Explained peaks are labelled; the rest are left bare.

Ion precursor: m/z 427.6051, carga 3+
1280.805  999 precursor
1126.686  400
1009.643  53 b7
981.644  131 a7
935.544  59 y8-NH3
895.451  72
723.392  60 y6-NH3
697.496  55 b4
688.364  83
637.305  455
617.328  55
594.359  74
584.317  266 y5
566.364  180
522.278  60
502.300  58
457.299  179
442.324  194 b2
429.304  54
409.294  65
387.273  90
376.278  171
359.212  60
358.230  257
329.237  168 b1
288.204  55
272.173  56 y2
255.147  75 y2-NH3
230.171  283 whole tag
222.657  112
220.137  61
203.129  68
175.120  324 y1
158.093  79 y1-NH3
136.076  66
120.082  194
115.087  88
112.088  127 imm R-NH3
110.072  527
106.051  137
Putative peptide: [TMT6plex]-VLVRPQSPR
Match confidence: high, 99%
PTMs: a TMT 6/10/11-plex tag on the N-terminus
Chemical formula: C54[13C]4H102N17[15N]O14
Calculated mass: 1279.7927 Da
Precursor error: +0.6 ppm
Bond coverage: 5 of 8
Protein match: Flavonol reductase/cinnamoyl-CoA reductase (H16_B2168, Q0JZ74)
Position in protein: 33-41
Order not shown by the fragments: V3-R4, P5-S7

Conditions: Organism: Cupriavidus necator H16. Recorded for this sample: strain: H16; material: cells. Proteolysis was carried out with trypsin. Instrument of acquisition: Q Exactive. Note that fragments of known charge are reported as if singly charged.